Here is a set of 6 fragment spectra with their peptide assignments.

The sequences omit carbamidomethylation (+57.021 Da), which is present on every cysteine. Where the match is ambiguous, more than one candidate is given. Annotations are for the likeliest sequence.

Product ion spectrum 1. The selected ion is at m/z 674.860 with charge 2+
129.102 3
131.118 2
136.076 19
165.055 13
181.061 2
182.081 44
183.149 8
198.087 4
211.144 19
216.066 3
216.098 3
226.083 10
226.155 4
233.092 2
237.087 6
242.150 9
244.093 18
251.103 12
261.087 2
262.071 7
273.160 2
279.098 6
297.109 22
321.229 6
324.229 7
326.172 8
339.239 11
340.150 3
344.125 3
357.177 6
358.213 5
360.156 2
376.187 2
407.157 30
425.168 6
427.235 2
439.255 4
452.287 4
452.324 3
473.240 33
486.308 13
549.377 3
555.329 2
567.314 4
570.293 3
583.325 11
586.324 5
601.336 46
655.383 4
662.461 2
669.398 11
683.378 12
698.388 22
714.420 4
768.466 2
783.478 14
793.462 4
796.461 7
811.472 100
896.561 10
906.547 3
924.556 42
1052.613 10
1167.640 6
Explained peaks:
m/z 182.081: y1 +Y
m/z 297.109: y2 +D
m/z 425.168: y3 +Q
m/z 226.155: b2 +KP
m/z 339.239: b3 +L
m/z 486.308: b4 +F
m/z 601.336: b5 +D
m/z 698.388: b6 +P
m/z 811.472: b7 +L
m/z 924.556: b8 +I
m/z 1052.613: b9 +Q
m/z 1167.640: b10 +D
m/z 279.098: y2-H2O
m/z 407.157: y3-H2O
m/z 321.229: b3-H2O
m/z 583.325: b5-H2O
m/z 793.462: b7-H2O
m/z 906.547: b8-H2O
m/z 783.478: a7
m/z 896.561: a8
m/z 183.149: internal PL-CO
m/z 211.144: internal PL
m/z 216.098: internal QD-CO
m/z 242.150: internal IQ
m/z 244.093: internal QD
m/z 324.229: internal PLI
m/z 326.172: internal DPL
m/z 357.177: internal IQD
m/z 358.213: internal PLF
m/z 360.156: internal FDP
m/z 376.187: internal LFD
m/z 439.255: internal DPLI
m/z 452.287: internal PLIQ
m/z 473.240: internal PLFD
m/z 567.314: internal PLIQD
m/z 570.293: internal PLFDP
m/z 683.378: internal PLFDPL
m/z 136.076: immonium Y
Candidates, best first:
- KPLFDPLIQDY (almost certain)
Molecular formula: C65H97N13O18

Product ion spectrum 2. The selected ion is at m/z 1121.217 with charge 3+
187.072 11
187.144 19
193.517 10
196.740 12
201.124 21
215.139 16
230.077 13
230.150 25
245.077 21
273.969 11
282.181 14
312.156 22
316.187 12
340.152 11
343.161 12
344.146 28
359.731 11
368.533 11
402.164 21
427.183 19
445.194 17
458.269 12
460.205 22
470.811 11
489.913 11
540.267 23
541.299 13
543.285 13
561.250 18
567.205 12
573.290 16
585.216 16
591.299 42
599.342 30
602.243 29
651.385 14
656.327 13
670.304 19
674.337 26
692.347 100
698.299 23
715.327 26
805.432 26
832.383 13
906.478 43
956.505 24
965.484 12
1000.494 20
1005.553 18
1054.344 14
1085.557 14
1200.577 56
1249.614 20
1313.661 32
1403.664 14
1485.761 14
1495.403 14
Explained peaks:
m/z 591.299: y5
m/z 692.347: y6 +T
m/z 805.432: y7 +I
m/z 906.478: y8 +T
m/z 1005.553: y9 +V
m/z 1249.614: y11 +DE
m/z 602.243: b6
m/z 715.327: b7 +I
m/z 956.505: b9 +KI
m/z 1085.557: b10 +E
m/z 1200.577: b11 +D
m/z 1313.661: b12 +I
m/z 215.139: y2-H2O
m/z 445.194: y4-H2O
m/z 573.290: y5-H2O
m/z 674.337: y6-H2O
m/z 585.216: b6-NH3
m/z 698.299: b7-NH3
m/z 187.072: internal GE
m/z 201.124: internal VT
m/z 230.077: internal ND
m/z 230.150: internal TK
m/z 245.077: internal ED
m/z 316.187: internal TIT
m/z 343.161: internal NDL
m/z 344.146: internal EVD
m/z 402.164: internal TAND
m/z 460.205: internal TKDD
Candidates, best first:
- GDDSNLIKIEDITANDLGEVDEVTITKDDTL (highly likely)
Molecular formula: C141H233N35O59

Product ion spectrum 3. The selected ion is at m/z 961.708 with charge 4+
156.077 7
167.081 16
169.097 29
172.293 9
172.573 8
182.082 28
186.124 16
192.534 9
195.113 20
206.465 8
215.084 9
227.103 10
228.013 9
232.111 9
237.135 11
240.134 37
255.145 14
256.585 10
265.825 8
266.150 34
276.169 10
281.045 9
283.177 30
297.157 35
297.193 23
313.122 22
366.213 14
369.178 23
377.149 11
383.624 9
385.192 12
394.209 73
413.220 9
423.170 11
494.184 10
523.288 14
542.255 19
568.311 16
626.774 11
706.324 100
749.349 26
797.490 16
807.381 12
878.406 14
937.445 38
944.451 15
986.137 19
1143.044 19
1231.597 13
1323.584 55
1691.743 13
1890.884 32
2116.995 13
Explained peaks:
m/z 182.082: y1 +Y
m/z 313.122: y2 +M
m/z 706.324: y6
m/z 749.349: b6
m/z 626.774: b13 2+
m/z 1323.584: b14 +A
m/z 1691.743: b18
m/z 1890.884: b20 +KA
m/z 2116.995: b22 +PE
m/z 1143.044: b24 2+ +PA
m/z 423.170: y3-H2O
m/z 807.381: y16-NH3 2+
m/z 227.103: b2-NH3
m/z 240.134: internal APA
m/z 266.150: internal PPA
m/z 297.157: internal PAQ
m/z 297.193: internal KAP
m/z 369.178: internal PAAE
m/z 394.209: internal PPAQ
m/z 523.288: internal PEPAK
m/z 542.255: internal PAASSQ
m/z 568.311: internal PAAEKA
Candidates, best first:
- KDFKDDGASSGGSAPAAEKAPEPAKPAASSQPSPPAQMY (highly likely)
Molecular formula: C165H255N45O59S

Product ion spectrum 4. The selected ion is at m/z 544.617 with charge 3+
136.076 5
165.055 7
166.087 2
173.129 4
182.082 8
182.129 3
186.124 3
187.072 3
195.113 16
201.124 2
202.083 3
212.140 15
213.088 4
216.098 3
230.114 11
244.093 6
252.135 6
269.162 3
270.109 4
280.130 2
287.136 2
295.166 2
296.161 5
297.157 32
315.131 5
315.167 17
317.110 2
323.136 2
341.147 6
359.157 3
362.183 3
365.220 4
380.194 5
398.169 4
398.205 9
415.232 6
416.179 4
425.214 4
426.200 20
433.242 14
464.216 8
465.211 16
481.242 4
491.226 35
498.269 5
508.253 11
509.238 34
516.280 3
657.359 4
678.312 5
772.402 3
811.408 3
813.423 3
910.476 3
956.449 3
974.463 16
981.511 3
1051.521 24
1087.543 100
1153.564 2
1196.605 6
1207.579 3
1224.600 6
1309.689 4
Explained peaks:
m/z 182.082: y1 +Y
m/z 295.166: y2 +L
m/z 244.093: b2 +NE
m/z 315.131: b3 +A
m/z 813.423: b7
m/z 910.476: b8 +P
m/z 1153.564: b10 +EN
m/z 1224.600: b11 +A
m/z 1207.579: b11-NH3
m/z 216.098: a2
m/z 287.136: a3
m/z 1196.605: a11
m/z 136.076: immonium Y
Candidates, best first:
- NEAVKRDPENAILY (highly likely)
Molecular formula: C71H114N20O24

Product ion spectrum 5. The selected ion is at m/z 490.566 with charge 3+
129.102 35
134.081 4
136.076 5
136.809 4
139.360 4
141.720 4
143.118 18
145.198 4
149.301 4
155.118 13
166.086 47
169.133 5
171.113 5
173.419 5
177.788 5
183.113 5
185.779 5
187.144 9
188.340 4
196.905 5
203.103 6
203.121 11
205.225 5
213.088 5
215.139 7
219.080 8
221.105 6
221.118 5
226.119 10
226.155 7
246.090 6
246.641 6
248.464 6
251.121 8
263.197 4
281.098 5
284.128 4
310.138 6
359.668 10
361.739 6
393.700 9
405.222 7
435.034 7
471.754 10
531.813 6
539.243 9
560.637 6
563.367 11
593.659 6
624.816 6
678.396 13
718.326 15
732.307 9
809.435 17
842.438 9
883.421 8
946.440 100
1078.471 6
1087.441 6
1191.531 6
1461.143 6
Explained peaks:
m/z 166.086: y1 +F
m/z 215.139: b2 +IT
m/z 718.326: b6
m/z 359.668: b6 2+
m/z 946.440: b8 +LD
m/z 539.243: b9 2+ +M
m/z 1191.531: b10 +N
m/z 187.144: a2
Candidates, best first:
- ITHHNDLDMNLF (almost certain)
Molecular formula: C64H96N18O20S

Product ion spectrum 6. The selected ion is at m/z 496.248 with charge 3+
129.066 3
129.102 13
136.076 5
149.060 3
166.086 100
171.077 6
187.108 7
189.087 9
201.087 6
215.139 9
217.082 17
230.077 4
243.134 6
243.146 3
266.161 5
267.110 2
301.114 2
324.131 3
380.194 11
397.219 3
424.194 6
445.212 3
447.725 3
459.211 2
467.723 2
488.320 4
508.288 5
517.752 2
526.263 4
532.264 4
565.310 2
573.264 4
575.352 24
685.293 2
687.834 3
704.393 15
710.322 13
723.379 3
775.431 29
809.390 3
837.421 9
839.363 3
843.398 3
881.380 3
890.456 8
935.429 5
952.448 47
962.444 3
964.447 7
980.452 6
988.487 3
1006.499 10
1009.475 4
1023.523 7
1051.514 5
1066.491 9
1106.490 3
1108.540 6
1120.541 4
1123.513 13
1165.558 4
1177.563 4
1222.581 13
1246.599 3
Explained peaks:
m/z 166.086: y1 +F
m/z 243.134: b2 +LE
m/z 380.194: b3 +H
m/z 508.288: b4 +K
m/z 565.310: b5 +G
m/z 723.379: b7 +SA
m/z 837.421: b8 +N
m/z 952.448: b9 +D
m/z 1051.514: b10 +V
m/z 526.263: b10 2+
m/z 1108.540: b11 +G
m/z 1165.558: b12 +G
m/z 1222.581: b13 +G
m/z 935.429: b9-NH3
m/z 467.723: b9-H2O 2+
m/z 517.752: b10-NH3 2+
m/z 215.139: a2
m/z 1023.523: a10
m/z 230.077: internal ND
m/z 266.161: internal HK
m/z 267.110: internal EH
m/z 301.114: internal AND
Candidates, best first:
- LEHKGSANDVGGGVF (almost certain)
Molecular formula: C64H99N19O22

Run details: The sample under study is from Caenorhabditis elegans. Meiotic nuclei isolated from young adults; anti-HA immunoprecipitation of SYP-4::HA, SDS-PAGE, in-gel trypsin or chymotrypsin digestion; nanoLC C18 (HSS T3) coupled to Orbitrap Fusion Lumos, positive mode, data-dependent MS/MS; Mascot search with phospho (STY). enzyme=chymotrypsin.